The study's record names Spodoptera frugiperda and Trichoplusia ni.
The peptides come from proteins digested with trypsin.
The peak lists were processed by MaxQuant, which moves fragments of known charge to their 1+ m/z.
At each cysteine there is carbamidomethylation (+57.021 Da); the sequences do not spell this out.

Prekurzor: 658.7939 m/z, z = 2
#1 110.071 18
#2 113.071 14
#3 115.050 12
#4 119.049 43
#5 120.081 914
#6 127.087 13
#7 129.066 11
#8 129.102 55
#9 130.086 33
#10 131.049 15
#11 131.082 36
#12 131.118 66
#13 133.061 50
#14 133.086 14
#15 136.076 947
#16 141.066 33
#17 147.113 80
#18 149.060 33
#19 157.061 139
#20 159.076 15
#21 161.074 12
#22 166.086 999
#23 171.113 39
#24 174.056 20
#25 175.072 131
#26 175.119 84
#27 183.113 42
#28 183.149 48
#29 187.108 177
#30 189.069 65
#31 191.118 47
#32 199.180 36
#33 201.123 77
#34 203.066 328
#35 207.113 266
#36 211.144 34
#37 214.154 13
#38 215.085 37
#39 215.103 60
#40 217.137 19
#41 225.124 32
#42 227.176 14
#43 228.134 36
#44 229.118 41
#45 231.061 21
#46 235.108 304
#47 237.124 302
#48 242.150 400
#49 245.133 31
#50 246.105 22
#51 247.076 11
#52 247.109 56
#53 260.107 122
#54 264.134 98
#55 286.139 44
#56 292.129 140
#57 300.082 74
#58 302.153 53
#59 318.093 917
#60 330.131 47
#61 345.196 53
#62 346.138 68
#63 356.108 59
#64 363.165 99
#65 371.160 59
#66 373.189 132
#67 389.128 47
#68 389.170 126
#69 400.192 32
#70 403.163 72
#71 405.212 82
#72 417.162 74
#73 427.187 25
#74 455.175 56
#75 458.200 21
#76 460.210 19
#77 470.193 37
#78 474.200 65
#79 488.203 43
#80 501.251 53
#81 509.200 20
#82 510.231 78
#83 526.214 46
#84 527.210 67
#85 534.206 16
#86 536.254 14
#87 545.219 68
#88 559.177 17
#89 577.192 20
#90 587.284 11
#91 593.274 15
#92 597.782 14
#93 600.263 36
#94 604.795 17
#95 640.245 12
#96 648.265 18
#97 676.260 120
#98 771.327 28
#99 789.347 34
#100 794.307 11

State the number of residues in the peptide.
Residue count: 12.

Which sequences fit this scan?
SDDVAGMLQYAF
Chance of being right: 99%
Alternative assignments: none in contention

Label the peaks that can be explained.
mz,ion
166.086,y1
136.076,imm(Y)
318.093,b3
120.081,imm(F)
242.150,LQ internal
203.066,b2
235.108,YA internal
237.124,y2
207.113,YA-CO internal
187.108,DV-CO internal
292.129,QY internal
373.189,MLQ internal
175.072,a2
389.170,a4
260.107,AGM internal
676.260,b7
363.165,QYA internal
264.134,QY-CO internal
405.212,LQY internal
510.231,y4-H2O
300.082,b3-H2O
417.162,b4
545.219,b6
527.210,b6-H2O
189.069,GM internal
215.103,DV internal
302.153,GML internal
330.131,DDV internal
286.139,DVA internal
488.203,b5
171.113,VA internal
470.193,b5-H2O
228.134,VAG internal
789.347,b8
245.133,ML internal
231.061,DD internal
217.137,ML-CO internal
648.265,a7
536.254,MLQY internal
214.154,LQ-CO internal
161.074,GM-CO internal
129.066,AG internal

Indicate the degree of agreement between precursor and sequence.
Calculated m/z 658.7950 implies an error of -1.7 ppm.